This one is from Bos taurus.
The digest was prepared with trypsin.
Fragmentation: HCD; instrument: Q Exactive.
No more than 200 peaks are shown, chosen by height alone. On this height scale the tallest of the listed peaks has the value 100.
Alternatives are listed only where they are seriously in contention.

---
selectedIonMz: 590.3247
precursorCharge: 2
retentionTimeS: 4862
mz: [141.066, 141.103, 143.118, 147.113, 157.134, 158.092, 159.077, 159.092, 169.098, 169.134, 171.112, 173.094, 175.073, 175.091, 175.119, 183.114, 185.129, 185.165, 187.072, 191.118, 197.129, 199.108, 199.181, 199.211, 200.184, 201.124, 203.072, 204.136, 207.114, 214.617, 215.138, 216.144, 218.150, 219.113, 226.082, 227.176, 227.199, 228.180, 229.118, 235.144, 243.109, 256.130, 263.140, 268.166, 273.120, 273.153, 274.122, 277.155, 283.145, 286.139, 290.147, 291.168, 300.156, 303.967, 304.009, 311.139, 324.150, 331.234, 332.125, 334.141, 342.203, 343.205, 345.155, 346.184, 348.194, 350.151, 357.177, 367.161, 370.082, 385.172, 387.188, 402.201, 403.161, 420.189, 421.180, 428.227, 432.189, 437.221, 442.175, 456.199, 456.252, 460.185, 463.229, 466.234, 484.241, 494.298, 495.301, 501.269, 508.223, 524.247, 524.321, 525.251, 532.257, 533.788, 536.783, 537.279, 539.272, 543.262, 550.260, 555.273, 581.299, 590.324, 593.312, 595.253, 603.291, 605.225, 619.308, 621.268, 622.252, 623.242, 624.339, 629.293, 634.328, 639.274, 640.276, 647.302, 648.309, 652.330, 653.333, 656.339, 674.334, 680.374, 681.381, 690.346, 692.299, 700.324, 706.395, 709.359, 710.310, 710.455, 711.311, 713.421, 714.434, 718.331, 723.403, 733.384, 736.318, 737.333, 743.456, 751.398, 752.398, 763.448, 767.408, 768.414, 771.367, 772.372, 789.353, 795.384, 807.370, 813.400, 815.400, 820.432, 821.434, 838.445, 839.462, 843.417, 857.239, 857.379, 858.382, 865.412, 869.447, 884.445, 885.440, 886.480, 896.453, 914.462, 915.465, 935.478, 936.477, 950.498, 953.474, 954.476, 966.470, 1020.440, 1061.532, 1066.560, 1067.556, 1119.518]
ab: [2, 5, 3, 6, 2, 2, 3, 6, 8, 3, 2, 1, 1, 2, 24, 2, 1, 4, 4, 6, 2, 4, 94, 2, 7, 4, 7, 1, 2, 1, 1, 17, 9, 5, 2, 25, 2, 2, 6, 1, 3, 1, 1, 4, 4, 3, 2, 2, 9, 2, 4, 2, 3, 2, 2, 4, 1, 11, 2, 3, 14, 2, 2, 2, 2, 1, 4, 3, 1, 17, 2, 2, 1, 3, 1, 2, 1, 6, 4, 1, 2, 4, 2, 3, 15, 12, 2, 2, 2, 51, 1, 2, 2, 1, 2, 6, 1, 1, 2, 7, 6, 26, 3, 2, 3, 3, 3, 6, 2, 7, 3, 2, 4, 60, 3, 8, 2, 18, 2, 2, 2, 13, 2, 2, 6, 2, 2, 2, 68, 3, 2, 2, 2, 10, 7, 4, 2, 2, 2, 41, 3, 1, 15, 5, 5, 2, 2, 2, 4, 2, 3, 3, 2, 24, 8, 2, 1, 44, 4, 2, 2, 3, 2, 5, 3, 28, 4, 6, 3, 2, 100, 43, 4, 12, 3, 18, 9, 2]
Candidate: LLDASWYLAK
Estimated confidence: very high, 99%
PTMs: none | Theoretical neutral mass: 1178.6336 Da | Mass error: +1.1 ppm | Measured neutral mass: 1178.635 Da | Residues the ladder does not order: none
Identified fragments: 147.113 [y1]; 159.092 [Imm-W]; 199.181 [a2]; 200.184 [a2 isotope]; 201.124 [y2-NH3]; 218.150 [y2]; 227.176 [b2]; 228.180 [b2 isotope]; 300.156 [internal LDA]; 331.234 [y3]; 342.203 [b3]; 343.205 [b3 isotope]; 345.155 [internal ASW]; 348.194 [internal YLA]; 387.188 [internal LDAS]; 460.185 [internal DASW]; 494.298 [y4]; 495.301 [y4 isotope]; 508.223 [internal ASWY]; 533.788 [y9++]; 590.324 [precursor++]; 680.374 [y5]; 681.381 [y5 isotope]; 767.408 [y6]; 768.414 [y6 isotope]; 820.432 [y7-H2O]; 821.434 [y7-H2O isotope]; 838.445 [y7]; 953.474 [y8]; 954.476 [y8 isotope]; 1066.560 [y9]; 1067.556 [y9 isotope]
Likely co-fragmented peptide: APVPTGEVYFADSFDR (3+), giving 169.098 [b2]; 175.119 [y1]; 268.166 [b3]; 290.147 [y2]; 524.247 [y4]; 639.274 [y5]; 652.330 [b7]; 710.310 [y6]; 751.398 [b8]; 857.379 [y7]; 914.462 [b9]; 1020.440 [y8]; 1061.532 [b10]; 1119.518 [y9]